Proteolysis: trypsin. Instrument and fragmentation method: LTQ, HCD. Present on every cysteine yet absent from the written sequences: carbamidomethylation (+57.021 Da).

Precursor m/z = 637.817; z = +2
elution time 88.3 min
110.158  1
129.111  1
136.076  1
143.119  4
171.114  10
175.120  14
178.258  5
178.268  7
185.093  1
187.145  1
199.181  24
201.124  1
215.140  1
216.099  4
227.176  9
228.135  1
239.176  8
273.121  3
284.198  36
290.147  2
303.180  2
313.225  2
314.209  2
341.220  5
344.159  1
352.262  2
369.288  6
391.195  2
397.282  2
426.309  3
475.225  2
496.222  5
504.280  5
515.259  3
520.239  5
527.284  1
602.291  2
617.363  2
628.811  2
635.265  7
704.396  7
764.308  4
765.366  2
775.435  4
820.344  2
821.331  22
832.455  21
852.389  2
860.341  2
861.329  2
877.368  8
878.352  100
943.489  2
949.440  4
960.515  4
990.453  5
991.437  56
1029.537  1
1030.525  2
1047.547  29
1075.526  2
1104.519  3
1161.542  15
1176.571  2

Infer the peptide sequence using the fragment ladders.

Converting the precursor at m/z 637.817 (2+) to neutral mass gives 1273.619 Da.

The y series is read from the C-terminus and starts from water plus a proton (19.018):
y1 175.120: +156.102 = R
y2 290.147: +115.027 = D
y3 391.195: +101.048 = T
y4 520.239: +129.044 = E
y5 635.265: +115.026 = maybe D
y6 764.308: +129.043 = E
y7 821.331: +57.023 = G
y8 878.352: +57.021 = G
y9 991.437: +113.085 = L/I
y10 1104.519: +113.082 = L/I
y11 1161.542: +57.023 = G
Remainder from the last y ion to MH+: 113.08 = L/I

b ions, from the N-terminus, starting at a proton (1.007):
b2 171.114: +170.107 = a gap (could be A + V, or G + L/I, in either order)
b3 284.198: +113.084 = L/I
b4 397.282: +113.084 = L/I

From these steps alone: LGLLGGE<115.026>ETDR. Leu and Ile weigh the same, so both are written L.

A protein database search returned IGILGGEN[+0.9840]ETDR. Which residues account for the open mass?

- N[+0.9840]: calculated 115.027, observed 115.026
Peptide mass: 1273.615 Da (calculated).

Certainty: 99%
Assignments:
a2: 143.12
b2: 171.11
y1: 175.12
int(IL-CO): 199.18
int(IL): 227.18
int(LGG): 228.14
y2-NH3: 273.12
b3: 284.20
y2: 290.15
int(GILG): 341.22
a4: 369.29
y3: 391.20
b4: 397.28
y9++: 496.22
y4: 520.24
p-H2O++: 628.81
y5: 635.27
y6: 764.31
y7: 821.33
y8-H2O: 860.34
y8-NH3: 861.33
y8: 878.35
y9: 991.44
y10: 1104.52
y11: 1161.54